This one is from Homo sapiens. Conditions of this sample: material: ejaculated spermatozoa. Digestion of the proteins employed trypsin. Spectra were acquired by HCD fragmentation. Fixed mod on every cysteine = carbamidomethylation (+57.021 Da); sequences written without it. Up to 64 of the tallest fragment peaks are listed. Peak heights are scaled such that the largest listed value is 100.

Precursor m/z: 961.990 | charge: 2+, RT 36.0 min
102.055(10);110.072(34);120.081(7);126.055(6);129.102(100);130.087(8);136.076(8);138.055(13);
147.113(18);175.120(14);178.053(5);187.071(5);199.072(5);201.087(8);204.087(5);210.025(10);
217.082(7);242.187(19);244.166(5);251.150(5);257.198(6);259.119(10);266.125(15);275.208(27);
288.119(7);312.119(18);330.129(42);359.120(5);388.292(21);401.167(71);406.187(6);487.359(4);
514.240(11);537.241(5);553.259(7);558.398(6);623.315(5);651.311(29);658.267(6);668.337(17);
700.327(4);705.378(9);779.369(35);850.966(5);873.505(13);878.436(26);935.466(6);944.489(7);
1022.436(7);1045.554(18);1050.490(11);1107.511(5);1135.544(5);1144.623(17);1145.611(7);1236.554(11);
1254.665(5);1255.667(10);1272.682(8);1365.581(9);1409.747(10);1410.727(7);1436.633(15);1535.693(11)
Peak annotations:
- 102.055: immonium E
- 110.072: immonium H
- 129.102: y1-H2O
- 130.087: y1-NH3
- 147.113: y1
- 187.071: int(GE)
- 199.072: int(SE-H2O)
- 201.087: b2
- 217.082: int(SE)
- 242.187: int(LK)
- 251.150: int(LH)
- 257.198: y2-H2O
- 266.125: int(HQ)
- 275.208: y2
- 288.119: int(SEA)
- 312.119: b3-H2O
- 330.129: b3
- 359.120: int(GDGE)
- 388.292: y3
- 401.167: b4
- 487.359: y4
- 558.398: y5
- 623.315: a6
- 651.311: b6
- 705.378: y13^2
- 779.369: b7
- 873.505: y8
- 878.436: b8
- 935.466: b9
- 1045.554: y10
- 1050.490: b10
- 1107.511: b11
- 1144.623: y11
- 1236.554: b12
- 1254.665: y12-H2O
- 1255.667: y12-NH3
- 1272.682: y12
- 1365.581: b13
- 1409.747: y13
- 1436.633: b14
- 1535.693: b15
Rank 1: [+42.0106]-ASEALHQVGDGEEAVLKK, high
Modified residues: acetylation on the N-terminus
Molecular formula: C82H135N23O30
Calculated monoisotopic mass: 1921.9745 Da
Intensity explained: 80%
Bonds covered: 16 of 17
From protein: Fibronectin type III domain-containing protein 8 (FNDC8, Q8TC99)
Location: 2-19
Neutral mass: 1921.965 Da